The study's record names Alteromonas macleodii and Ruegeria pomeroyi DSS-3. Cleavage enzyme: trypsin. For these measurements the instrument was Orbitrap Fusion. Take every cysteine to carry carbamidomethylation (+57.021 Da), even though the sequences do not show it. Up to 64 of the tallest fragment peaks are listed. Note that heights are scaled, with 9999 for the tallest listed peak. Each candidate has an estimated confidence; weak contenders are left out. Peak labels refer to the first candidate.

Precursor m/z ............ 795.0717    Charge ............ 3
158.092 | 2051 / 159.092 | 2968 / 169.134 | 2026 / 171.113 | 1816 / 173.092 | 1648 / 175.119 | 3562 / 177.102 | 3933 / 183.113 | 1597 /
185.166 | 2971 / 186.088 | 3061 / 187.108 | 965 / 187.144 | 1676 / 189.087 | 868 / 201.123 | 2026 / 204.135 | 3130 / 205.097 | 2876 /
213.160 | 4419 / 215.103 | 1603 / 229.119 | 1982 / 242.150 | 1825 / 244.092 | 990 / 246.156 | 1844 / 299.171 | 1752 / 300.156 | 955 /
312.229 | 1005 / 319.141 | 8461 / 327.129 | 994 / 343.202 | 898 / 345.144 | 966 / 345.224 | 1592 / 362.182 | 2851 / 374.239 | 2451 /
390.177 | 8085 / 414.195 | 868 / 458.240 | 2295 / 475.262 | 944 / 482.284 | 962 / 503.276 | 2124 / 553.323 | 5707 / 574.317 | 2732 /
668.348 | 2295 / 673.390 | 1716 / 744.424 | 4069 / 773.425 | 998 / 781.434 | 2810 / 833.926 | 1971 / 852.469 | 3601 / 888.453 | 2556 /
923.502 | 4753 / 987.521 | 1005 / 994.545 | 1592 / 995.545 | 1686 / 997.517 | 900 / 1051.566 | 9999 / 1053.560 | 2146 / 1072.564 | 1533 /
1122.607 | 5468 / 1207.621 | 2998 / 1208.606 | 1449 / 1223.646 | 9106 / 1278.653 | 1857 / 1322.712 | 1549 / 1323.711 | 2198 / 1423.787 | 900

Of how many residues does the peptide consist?
It contains 25 residues.

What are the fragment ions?
1051.57 (y11) | 1223.65 (y13) | 319.14 (b3) | 390.18 (b4) | 553.32 (y5) | 1122.61 (y12) | 923.50 (y9) | 177.10 (a2) | 852.47 (y8) | 175.12 (y1) | 186.09 (internal NA) | 205.10 (b2) | 362.18 (a4) | 781.43 (y7) | 668.35 (y6) | 1323.71 (y14 13C) | 158.09 (y1-NH3) | 201.12 (internal TV) | 229.12 (internal ID) | 833.93 (y18^2) | 246.16 (y2) | 171.11 (internal VA) | 299.17 (internal NAI) | 995.55 (y10 13C) | 173.09 (internal TA) | 215.10 (internal DV) | 183.11 (internal TV-H2O) | 345.22 (y3) | 994.55 (y10) | 1322.71 (y14) | 244.09 (internal AGD) | 187.11 (internal DV-CO) | 482.28 (y4) | 300.16 (internal AID) | 997.52 (y21^2) | 414.20 (internal NAID)

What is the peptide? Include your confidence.
GFNAIDVAGDTVTAGAAALDAHVAR
ID confidence: 99%

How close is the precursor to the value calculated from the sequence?
Taking 795.0715 as the calculated m/z, the error equals +0.2 ppm.

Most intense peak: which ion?
That peak, m/z 1051.566, is y11: the last 11 residues (GAAALDAHVAR), charge 1+.